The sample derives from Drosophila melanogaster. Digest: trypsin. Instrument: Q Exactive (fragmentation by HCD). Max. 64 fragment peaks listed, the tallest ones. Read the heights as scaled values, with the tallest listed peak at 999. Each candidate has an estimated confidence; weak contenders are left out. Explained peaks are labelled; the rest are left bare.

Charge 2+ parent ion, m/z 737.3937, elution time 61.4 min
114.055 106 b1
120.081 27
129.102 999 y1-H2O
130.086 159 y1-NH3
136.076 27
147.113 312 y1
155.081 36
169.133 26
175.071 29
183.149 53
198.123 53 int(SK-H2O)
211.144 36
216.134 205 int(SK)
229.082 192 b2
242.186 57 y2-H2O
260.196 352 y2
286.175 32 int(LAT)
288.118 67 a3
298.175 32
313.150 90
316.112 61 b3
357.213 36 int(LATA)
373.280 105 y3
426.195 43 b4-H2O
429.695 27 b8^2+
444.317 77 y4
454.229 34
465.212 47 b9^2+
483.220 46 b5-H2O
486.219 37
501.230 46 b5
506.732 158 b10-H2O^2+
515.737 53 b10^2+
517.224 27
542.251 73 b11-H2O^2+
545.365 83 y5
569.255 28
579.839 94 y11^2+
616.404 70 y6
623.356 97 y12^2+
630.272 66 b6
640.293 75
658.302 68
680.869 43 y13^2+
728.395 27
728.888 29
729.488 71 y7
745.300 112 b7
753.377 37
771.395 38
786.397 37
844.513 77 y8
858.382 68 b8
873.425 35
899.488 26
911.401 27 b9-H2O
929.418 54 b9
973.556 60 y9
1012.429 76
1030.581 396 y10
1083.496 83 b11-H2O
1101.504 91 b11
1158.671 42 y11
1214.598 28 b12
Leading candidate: (+42.01)-ADSKGEDLATAILK (prob. 0.99)
Mods: acetylation on the N-terminus; Chemical formula: C63H108N16O24; Monoisotopic mass: 1472.7722 Da; Matched intensity: 84%; Cleavages seen: 13 of 13; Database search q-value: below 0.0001